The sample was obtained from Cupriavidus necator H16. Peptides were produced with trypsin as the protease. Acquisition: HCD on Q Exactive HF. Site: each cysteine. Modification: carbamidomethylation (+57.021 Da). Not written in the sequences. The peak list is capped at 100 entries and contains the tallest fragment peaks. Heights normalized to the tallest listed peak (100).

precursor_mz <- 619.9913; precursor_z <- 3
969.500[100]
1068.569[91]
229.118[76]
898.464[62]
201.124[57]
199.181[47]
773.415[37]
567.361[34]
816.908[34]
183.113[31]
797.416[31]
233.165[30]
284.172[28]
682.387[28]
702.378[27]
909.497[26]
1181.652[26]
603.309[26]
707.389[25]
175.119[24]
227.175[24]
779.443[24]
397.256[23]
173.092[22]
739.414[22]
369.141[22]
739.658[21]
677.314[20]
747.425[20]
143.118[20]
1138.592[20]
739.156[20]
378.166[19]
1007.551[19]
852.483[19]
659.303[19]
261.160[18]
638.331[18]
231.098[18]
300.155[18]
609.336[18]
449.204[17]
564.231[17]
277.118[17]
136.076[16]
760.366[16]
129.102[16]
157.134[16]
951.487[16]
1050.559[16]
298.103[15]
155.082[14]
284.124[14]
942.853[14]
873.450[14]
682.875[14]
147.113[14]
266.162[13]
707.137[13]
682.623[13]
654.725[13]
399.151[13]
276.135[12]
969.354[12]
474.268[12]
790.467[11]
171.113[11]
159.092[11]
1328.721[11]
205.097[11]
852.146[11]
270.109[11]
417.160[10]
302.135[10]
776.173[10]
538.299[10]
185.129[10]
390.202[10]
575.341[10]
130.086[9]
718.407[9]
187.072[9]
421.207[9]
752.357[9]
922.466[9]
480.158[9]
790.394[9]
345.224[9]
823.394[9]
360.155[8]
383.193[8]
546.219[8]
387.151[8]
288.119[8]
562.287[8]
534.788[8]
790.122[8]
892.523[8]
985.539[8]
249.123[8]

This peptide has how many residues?
Length: 17 residues.

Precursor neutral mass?
With 1.00728 as the proton mass, (m/z − 1.00728) × 3 = 1856.952 Da.

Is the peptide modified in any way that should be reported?
Yep: deamidation on N12.

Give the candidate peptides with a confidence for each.
1) LDATEFIVATDN[+0.9840]GILHK (99%)

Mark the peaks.
129.102	y1-H2O
130.086	y1-NH3
147.113	y1
201.124	a2
229.118	b2
266.162	y2-H2O
270.109	internal DAT-H2O
284.124	internal ATE-H2O
284.172	y2
288.119	internal DAT
300.155	b3
302.135	internal ATE
360.155	internal TEF-H2O
378.166	internal TEF
383.193	b4-H2O
390.202	y7-H2O(2+)
397.256	y3
417.160	internal DATE
449.204	internal ATEF
534.788	y10(2+)
567.361	y5
659.303	b6-H2O
677.314	b6
682.387	y6
790.394	b7
797.416	y7
898.464	y8
951.487	y9-H2O
969.500	y9
1050.559	y10-H2O
1068.569	y10
1181.652	y11
1328.721	y12